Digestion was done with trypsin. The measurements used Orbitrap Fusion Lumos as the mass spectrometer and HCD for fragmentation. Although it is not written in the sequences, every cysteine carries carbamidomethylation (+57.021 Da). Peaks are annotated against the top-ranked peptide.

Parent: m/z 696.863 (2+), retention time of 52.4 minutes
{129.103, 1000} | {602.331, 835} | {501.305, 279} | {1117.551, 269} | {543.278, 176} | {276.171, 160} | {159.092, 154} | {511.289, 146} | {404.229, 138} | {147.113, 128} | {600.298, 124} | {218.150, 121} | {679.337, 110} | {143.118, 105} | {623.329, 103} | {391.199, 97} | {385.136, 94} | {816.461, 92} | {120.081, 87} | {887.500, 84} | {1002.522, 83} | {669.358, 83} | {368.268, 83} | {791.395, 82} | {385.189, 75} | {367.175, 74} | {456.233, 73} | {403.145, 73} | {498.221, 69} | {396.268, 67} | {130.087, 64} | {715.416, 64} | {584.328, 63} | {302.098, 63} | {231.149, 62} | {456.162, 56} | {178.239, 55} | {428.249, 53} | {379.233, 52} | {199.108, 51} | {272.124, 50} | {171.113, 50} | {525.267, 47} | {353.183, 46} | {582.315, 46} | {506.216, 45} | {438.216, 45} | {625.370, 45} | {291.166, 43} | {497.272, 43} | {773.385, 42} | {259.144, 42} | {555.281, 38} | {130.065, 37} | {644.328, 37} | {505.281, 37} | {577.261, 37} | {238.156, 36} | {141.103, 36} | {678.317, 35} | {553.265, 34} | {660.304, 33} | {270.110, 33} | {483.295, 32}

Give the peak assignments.
147.113 is y1, 218.150 is y2, 404.229 is y3, 505.281 is y4, 602.331 is y5, 715.416 is y6, 816.461 is y7, 887.500 is y8, 1002.522 is y9, 1117.551 is y10, 623.329 is y11^2+, 276.171 is b2, 391.199 is b3, 577.261 is b5, 678.317 is b6, 791.395 is b7, 129.103 is y1-18, 130.087 is y1-17, 259.144 is b2-17, 660.304 is b6-18, 773.385 is b7-18, 171.113 is internal PT-28, 199.108 is internal PT, 302.098 is internal DDA, 367.175 is internal PTW-18, 385.189 is internal PTW, 403.145 is internal DDAT, 120.081 is Imm-F, 159.092 is Imm-W

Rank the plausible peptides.
FKDDATIPTWAK
Chance of being right: 0.99

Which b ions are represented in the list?
b2, b3, b5, b6 and b7.